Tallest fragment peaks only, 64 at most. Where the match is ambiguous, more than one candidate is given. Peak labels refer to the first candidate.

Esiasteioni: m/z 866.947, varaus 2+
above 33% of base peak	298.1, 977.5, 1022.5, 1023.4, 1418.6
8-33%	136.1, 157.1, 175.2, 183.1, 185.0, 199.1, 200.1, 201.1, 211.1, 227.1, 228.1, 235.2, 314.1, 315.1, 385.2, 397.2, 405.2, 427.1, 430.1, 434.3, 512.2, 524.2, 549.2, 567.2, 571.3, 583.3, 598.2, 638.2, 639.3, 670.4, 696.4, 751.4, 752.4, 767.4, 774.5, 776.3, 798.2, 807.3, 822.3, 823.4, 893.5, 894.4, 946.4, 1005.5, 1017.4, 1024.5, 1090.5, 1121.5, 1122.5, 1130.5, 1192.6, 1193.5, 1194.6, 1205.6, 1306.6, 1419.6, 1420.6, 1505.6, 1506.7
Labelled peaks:
y10	1022.5
b3-NH3	298.1
y14	1418.6
y10+i	1023.4
y14+i	1419.6
b9-NH3	894.4
y9	893.5
y11	1121.5
b2	228.1
y6	638.2
a2	200.1
b3	315.1
y8 or b8-H2O	822.3
y7	751.4
y5	567.2
y1	175.2
y12	1192.6
y1-H2O	157.1
b2-NH3	211.1
b5-NH3	524.2
y15	1505.6
y10-NH3	1005.5
Possible identities: {"QVSPEAVEAALAFGSTR": 0.99}
Modifications: none
Intensity explained: 40%
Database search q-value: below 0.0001
Source protein: Substrate-binding region of ABC-type glycine betaine transport system (Tery_4110, Q10XA6)
Species: Trichodesmium erythraeum

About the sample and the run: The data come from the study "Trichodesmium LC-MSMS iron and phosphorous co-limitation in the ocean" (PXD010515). Material from Trichodesmium erythraeum IMS101 was analysed. The sample: strain: IMS101. The digest was prepared with trypsin. Spectrometer: Orbitrap Fusion. The fragment scans are low resolution (about ±0.5 m/z).